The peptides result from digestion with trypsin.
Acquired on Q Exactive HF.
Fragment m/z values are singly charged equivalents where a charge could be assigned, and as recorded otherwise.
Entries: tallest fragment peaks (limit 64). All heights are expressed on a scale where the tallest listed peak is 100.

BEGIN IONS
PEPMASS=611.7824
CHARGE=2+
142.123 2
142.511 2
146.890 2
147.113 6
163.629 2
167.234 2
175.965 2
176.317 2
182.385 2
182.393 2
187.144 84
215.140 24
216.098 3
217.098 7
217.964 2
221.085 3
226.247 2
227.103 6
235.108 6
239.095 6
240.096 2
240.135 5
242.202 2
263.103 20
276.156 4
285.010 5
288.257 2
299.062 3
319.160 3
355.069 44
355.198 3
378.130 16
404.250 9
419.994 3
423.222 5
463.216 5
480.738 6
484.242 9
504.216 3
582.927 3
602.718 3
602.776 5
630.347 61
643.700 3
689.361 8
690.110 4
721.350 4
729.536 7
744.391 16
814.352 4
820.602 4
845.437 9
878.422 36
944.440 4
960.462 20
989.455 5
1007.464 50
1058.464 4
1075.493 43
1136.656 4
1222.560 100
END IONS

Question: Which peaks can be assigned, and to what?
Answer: 147.113 y1, 276.156 y2, 404.250 y3, 630.347 y5, 744.391 y6, 845.437 y7, 423.222 y7^2, 960.462 y8, 480.738 y8^2, 1075.493 y9, 263.103 b2, 378.130 b3, 1058.464 y9-17, 235.108 a2, 602.776 precursor-18^2, 1222.560 precursor, 355.198 int PEK, 484.242 int PEKE

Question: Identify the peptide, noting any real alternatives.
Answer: FDDTNPEKEK
Certainty: very strong

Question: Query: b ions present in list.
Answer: b2 and b3.

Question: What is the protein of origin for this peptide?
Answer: Bifunctional glutamate/proline--tRNA ligase (Eprs1, Q8CGC7), residues 236 to 245.